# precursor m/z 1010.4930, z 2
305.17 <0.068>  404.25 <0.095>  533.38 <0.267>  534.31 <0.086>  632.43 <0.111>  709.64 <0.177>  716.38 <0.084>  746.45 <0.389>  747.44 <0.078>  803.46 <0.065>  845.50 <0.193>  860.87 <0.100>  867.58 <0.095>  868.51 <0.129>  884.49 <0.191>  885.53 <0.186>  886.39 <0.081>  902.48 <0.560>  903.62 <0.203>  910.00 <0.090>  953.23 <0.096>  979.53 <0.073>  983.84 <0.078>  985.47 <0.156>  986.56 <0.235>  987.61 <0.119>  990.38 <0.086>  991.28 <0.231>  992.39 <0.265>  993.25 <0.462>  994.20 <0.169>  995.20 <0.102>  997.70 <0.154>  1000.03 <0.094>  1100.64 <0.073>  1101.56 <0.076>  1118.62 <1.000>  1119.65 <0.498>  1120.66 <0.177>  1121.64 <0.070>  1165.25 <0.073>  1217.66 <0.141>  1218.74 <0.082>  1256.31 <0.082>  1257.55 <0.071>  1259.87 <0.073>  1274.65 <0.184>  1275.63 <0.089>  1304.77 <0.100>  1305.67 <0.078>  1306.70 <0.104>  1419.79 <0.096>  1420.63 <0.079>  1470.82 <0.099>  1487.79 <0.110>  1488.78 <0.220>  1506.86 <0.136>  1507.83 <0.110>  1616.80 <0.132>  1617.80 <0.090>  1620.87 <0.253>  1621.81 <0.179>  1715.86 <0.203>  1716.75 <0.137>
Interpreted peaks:
m/z 305.17: y(3)
m/z 404.25: y(4)
m/z 533.38: y(5)
m/z 534.31: y(5) M+1
m/z 632.43: y(6)
m/z 716.38: b(7)
m/z 746.45: y(7)
m/z 747.44: y(7) M+1
m/z 803.46: b(8)
m/z 845.50: y(8)
m/z 884.49: b(9)-H2O or y(9)-H2O
m/z 902.48: b(9) or y(9)
m/z 910.00: y(18)^2
m/z 985.47: b(10)-H2O
m/z 986.56: b(10)-NH3
m/z 987.61: b(10)-NH3 M+1
m/z 1118.62: y(11)
m/z 1119.65: y(11) M+1
m/z 1217.66: y(12)
m/z 1218.74: y(12) M+1
m/z 1274.65: b(13)
m/z 1275.63: b(13) M+1
m/z 1304.77: y(13)
m/z 1305.67: y(13) M+1
m/z 1419.79: y(14)
m/z 1420.63: y(14) M+1
m/z 1470.82: b(15)-NH3
m/z 1487.79: b(15)
m/z 1488.78: y(15)-H2O
m/z 1506.86: y(15)
m/z 1507.83: y(15) M+1
m/z 1616.80: b(16)
m/z 1617.80: b(16) M+1
m/z 1620.87: y(16)
m/z 1621.81: y(16) M+1
m/z 1715.86: b(17)
m/z 1716.75: b(17) M+1
Suggested sequence: NSVVNSDSVTDGVNVEVGTK
Confidence: high
Elemental formula: C82H138N24O35
Calculated monoisotopic mass: 2018.9756 Da
Error: -2.1 ppm
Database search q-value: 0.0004
Observed mass: 2018.971 Da

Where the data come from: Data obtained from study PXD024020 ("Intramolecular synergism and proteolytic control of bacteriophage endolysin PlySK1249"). Species listed for the study: Streptococcus agalactiae FSL S3-026 and Streptococcus dysgalactiae subsp. equisimilis SK1249. Digestion protease: trypsin. MS2 resolution: low (0.5 m/z tolerance).